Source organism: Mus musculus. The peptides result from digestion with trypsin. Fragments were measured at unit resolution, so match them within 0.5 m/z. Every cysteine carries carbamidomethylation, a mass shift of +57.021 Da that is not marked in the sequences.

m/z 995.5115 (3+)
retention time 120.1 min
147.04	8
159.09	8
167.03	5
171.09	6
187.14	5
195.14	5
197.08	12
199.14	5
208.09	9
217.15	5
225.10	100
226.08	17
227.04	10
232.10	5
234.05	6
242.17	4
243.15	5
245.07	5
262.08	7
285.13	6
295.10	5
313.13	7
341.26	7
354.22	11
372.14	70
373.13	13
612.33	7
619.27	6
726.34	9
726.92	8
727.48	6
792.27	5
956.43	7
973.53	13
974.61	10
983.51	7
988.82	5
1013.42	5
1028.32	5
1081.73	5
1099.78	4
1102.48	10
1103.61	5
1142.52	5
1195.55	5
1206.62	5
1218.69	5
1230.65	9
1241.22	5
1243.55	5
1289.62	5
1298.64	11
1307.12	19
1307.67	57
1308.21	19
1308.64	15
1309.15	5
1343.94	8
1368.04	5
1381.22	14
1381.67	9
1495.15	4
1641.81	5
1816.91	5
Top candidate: SHFPQSWLWTIEELKEPEKNGISTK
Estimated confidence: 90%
Runners-up: none
Theoretical neutral mass: 2983.5080 Da
Intensity explained: 54%
Backbone bonds with an ion: 9 of 24
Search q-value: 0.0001
Observed mass: 2983.513 Da
Order not shown by the fragments: S1-H2, P4-L8, W9-E13, P17-K19, N20-T24
Fragment matches:
147.04	8 "y1+"
159.09	8 "immonium W"
167.03	5 "?"
171.09	6 "?"
187.14	5 "?"
195.14	5 "?"
197.08	12 "a2+"
199.14	5 "?"
208.09	9 "b2-NH3+"
217.15	5 "?"
225.10	100 "b2+"
226.08	17 "?"
227.04	10 "?"
232.10	5 "?"
234.05	6 "?"
242.17	4 "?"
243.15	5 "?"
245.07	5 "?"
262.08	7 "?"
285.13	6 "?"
295.10	5 "?"
313.13	7 "?"
341.26	7 "?"
354.22	11 "b3-H2O+"
372.14	70 "b3+"
373.13	13 "b3+ isotope"
612.33	7 "?"
619.27	6 "y6+"
726.34	9 "?"
726.92	8 "?"
727.48	6 "?"
792.27	5 "?"
956.43	7 "y9-NH3+"
973.53	13 "y9+"
974.61	10 "y9+ isotope"
983.51	7 "b8+"
988.82	5 "?"
1013.42	5 "?"
1028.32	5 "?"
1081.73	5 "?"
1099.78	4 "?"
1102.48	10 "y10+"
1103.61	5 "y10+ isotope"
1142.52	5 "?"
1195.55	5 "?"
1206.62	5 "?"
1218.69	5 "?"
1230.65	9 "y11+"
1241.22	5 "?"
1243.55	5 "?"
1289.62	5 "?"
1298.64	11 "y22-NH3++ or y22-H2O++"
1307.12	19 "?"
1307.67	57 "y22++"
1308.21	19 "?"
1308.64	15 "?"
1309.15	5 "?"
1343.94	8 "?"
1368.04	5 "?"
1381.22	14 "?"
1381.67	9 "?"
1495.15	4 "?"
1641.81	5 "b13+"
1816.91	5 "?"